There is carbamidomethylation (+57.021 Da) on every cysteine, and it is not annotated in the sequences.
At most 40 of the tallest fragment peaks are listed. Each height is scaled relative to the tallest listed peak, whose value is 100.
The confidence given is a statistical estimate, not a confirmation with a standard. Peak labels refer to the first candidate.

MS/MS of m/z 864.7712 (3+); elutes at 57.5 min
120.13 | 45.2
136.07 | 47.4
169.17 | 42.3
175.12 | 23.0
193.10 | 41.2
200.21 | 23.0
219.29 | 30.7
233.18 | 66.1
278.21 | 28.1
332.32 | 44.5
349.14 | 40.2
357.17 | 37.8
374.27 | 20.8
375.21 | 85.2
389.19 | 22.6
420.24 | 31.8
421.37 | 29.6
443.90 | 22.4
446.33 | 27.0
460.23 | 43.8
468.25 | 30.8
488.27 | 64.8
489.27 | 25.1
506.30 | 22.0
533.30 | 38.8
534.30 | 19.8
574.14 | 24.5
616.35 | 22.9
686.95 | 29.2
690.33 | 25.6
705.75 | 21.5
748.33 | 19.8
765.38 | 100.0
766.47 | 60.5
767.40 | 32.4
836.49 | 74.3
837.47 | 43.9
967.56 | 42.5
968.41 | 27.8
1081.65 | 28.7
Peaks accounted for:
* 765.38 = y6
* 836.49 = y7
* 488.27 = y4-NH3
* 766.47 = y6 isotope
* 136.07 = immonium Y
* 120.13 = immonium F
* 837.47 = y7 isotope
* 967.56 = y8
* 193.10 = a2
* 349.14 = b3
* 533.30 = b5
* 420.24 = b4
* 278.21 = y2
* 968.41 = y8 isotope
* 489.27 = y4-NH3 isotope
* 175.12 = b3 2+
* 374.27 = y3-NH3
Plausible peptides:
  GYQALFLQGGASTAFLMAPYNLMK | 0.90
Mods: none | Formula: C120H182N28O32S2 | Monoisotopic mass: 2591.2916 Da | Bond coverage: 7 of 23 | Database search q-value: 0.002 | From protein: Phosphoserine aminotransferase (serC, A0A444VUA8) | Protein positions: 66-89 | Order taken from the database: G1-Q3, F6-L16, P19-L22, M23-K24

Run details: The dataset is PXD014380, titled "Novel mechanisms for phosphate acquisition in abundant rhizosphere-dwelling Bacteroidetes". Origin (species): Flavobacterium sp. 316. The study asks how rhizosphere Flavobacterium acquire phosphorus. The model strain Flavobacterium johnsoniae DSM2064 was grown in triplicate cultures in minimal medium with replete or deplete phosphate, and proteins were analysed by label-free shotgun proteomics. The sample: strain: DSM2064 (UW101); treatment: phosphate replete; dose: 1.4 mM KH2PO4; medium: Minimal A medium with glucose. Protease for the digest: trypsin. The instrument used was Orbitrap Fusion ETD. MS2 resolution: low (0.5 m/z tolerance).